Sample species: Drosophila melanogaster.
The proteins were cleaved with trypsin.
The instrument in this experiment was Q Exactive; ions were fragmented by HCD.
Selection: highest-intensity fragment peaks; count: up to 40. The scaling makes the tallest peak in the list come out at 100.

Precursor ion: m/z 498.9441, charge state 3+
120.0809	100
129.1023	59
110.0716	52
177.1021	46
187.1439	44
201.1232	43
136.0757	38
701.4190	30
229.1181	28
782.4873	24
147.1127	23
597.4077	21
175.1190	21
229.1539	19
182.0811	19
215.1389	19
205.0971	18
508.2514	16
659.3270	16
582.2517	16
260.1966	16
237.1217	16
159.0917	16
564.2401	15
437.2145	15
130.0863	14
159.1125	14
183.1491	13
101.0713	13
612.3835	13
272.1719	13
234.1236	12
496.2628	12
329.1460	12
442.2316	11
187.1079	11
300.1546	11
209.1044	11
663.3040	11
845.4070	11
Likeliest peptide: EVHDTVLGAEALLK (prob. 0.90)
Calculated monoisotopic mass: 1493.8090 Da | Precursor error: +1.0 ppm | Matched intensity: 40% | Cleavages seen: 6 of 13 | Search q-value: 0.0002 | Protein match: Protein SDA1 homolog (Mys45A, Q7KKH3) | Residues: 471-484 | Protein's organism: Drosophila melanogaster | Measured neutral mass: 1493.810 Da
What each peak is:
ion	m/z
y1-H2O	129.1023
imm. H	110.0716
y3^2	187.1439
a2	201.1232
y7	701.4190
b2	229.1181
y1	147.1127
b5	582.2517
y2	260.1966
b5-H2O	564.2401
y1-NH3	130.0863
GAEA internal	329.1460
b6-H2O	663.3040